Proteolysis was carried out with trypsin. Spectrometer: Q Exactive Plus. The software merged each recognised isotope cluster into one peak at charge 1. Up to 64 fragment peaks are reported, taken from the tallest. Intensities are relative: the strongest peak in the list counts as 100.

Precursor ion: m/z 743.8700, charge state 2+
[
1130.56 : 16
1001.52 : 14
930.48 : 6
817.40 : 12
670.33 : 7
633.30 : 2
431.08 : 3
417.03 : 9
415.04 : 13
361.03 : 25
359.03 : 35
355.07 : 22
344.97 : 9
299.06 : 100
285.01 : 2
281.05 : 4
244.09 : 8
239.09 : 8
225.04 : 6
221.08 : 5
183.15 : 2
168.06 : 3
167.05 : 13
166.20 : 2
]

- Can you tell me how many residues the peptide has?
  Residue count: 13.

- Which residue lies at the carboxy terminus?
  R, that is, arginine.

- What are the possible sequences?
  - DAGLEALFFQYGR - high, 99%

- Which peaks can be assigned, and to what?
  244.09	b3
670.33	b7
817.40	b8
930.48	y7
1001.52	y8
1130.56	y9

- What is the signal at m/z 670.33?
  That peak, m/z 670.33, is b7: the first 7 residues (DAGLEAL), charge 1+.